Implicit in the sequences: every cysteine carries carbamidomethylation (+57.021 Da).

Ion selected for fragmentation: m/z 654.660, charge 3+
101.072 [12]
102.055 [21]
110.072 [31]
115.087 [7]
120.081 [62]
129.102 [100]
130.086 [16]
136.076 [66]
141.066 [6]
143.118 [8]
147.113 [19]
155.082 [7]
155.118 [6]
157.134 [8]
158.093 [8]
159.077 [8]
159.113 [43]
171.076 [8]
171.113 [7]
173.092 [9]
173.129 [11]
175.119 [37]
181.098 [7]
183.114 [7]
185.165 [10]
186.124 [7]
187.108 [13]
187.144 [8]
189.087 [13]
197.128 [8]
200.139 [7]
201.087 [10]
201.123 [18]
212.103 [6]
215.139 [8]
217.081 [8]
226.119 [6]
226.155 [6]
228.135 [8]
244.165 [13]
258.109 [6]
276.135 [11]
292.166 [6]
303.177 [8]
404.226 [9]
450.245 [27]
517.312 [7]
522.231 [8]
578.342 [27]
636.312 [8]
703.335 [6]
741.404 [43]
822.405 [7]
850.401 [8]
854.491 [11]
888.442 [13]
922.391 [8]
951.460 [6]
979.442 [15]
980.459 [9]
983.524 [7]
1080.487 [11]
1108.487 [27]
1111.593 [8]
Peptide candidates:
  SVTDRGSFEEIYKFQR, probability 0.99
Mods: none
Molecular formula: C87H132N24O28
Calculated monoisotopic mass: 1960.9643 Da
Backbone bonds with an ion: 10 of 15
Measured neutral mass: 1960.958 Da
Ions assigned: 136.076 Y immonium, 120.081 F immonium, 159.113 a2, 741.404 y5, 175.119 y1, 1108.487 b10, 450.245 y3, 578.342 y4, 102.055 E immonium, 201.123 int(VT), 979.442 b9, 189.087 int(TD-CO), 888.442 y14++, 187.108 b2, 101.072 Q immonium, 276.135 int(FQ), 854.491 y6, 173.129 int(VT-CO), 404.226 int(KFQ), 217.081 int(TD), 158.093 y1-NH3, 303.177 y2, 850.401 b8, 822.405 a8, 183.114 int(VT-H2O), 983.524 y7, 292.166 int(YK), 703.335 b7

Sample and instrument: Derived from Homo sapiens. Sample details: material: primary fibroblasts; treatment: interleukin 1-beta; extract: cytoplasmic fraction; method: Q Exactive, data-dependent, label-free. Note that fragmentation was by HCD.